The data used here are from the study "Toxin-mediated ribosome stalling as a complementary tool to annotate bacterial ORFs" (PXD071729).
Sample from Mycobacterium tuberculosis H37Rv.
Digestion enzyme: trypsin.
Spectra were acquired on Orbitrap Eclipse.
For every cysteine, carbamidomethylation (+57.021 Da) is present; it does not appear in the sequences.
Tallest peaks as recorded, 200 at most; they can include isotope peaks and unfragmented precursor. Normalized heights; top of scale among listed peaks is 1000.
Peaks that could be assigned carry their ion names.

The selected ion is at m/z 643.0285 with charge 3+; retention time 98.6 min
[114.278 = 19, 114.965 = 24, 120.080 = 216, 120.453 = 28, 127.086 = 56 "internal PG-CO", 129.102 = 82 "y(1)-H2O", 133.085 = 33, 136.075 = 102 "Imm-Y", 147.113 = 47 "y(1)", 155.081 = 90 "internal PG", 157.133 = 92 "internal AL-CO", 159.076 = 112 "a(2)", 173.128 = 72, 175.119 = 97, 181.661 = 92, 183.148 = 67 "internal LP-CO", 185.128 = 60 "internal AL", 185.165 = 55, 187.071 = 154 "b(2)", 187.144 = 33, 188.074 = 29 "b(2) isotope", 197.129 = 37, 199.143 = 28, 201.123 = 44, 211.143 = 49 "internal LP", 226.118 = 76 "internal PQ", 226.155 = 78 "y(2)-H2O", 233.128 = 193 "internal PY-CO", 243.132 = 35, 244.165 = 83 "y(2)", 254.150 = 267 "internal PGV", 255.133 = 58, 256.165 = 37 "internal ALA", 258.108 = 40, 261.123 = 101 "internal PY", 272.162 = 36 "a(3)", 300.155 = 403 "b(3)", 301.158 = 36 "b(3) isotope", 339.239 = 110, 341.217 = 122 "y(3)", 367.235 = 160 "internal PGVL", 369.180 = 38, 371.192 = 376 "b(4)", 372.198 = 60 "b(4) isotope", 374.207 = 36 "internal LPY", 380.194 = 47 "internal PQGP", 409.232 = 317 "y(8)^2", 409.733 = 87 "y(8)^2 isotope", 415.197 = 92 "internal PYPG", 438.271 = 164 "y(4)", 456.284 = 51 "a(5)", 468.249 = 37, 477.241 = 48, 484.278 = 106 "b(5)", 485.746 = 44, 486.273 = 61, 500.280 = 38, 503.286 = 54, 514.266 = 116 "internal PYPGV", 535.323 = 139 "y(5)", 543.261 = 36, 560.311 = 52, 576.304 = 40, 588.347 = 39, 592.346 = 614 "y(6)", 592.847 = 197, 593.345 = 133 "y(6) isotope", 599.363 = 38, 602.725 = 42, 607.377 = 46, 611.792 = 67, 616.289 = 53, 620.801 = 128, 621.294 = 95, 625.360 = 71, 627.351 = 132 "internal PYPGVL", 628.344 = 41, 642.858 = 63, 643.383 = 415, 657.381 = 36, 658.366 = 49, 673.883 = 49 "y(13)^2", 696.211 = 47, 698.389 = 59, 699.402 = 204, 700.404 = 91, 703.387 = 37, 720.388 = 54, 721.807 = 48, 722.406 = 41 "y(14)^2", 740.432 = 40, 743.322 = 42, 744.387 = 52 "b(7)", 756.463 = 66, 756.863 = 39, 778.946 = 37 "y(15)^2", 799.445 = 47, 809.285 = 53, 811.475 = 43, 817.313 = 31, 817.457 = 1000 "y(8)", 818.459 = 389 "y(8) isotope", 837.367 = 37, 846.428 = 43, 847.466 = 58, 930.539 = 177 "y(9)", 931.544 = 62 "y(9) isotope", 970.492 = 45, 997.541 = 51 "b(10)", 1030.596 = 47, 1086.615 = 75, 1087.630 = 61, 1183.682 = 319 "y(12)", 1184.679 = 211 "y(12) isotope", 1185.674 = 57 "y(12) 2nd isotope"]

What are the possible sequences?
1. DALALPYPGVLPQGPPPPK (99%)

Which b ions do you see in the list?
b2, b3, b4, b5, b7 and b10.